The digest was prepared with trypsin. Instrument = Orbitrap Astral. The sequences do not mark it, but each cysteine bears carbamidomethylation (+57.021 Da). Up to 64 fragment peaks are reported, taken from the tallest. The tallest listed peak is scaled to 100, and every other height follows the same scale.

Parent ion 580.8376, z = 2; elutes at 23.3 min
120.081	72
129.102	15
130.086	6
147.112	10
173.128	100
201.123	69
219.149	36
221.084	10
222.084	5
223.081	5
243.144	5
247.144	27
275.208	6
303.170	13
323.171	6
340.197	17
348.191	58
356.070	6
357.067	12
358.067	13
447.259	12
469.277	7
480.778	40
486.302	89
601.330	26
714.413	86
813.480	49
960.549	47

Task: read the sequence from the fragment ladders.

The precursor's neutral mass is 1159.661 Da, given m/z 580.8376 and charge 2+.

From a start of water plus a proton (19.018), the y ions read from the C-terminal end:
y1 147.112: +128.094 = K
y2 275.208: +128.096 = K
y4 486.302: +211.094 = a gap, perhaps N + P
y5 601.330: +115.028 = D
y6 714.413: +113.083 = L/I
y7 813.480: +99.067 = V
y8 960.549: +147.069 = F
Subtract the last y ion from the whole peptide (MH+): 200.12 = a gap, perhaps L/I + S, or T + V

b series (read from the N-terminus; start 1.007, a proton):
b2 201.123: +200.116 = a gap, perhaps L/I + S, or T + V
b3 348.191: +147.068 = F
b4 447.259: +99.068 = V

The steps fix (200.116 Da)FVLD(211.094 Da)KK, where a mass stands for residues that they leave open. L is written for L/I.

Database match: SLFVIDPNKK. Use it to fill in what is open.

200.116 Da is SL, whose residues add up to 200.116.
211.094 Da is PN, whose residues add up to 211.096.
Total: 1159.660 Da calculated, 1159.661 Da from the precursor.

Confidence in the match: 99%
Marked peaks:
173.13,a2
486.30,y4
714.41,y6
120.08,F immonium
201.12,b2
348.19,b3
813.48,y7
960.55,y8
480.78,y8++
219.15,FV-CO internal
247.14,FV internal
601.33,y5
340.20,PNK internal
129.10,y1-H2O
447.26,b4
147.11,y1
469.28,y4-NH3
130.09,y1-NH3
275.21,y2
243.14,NK internal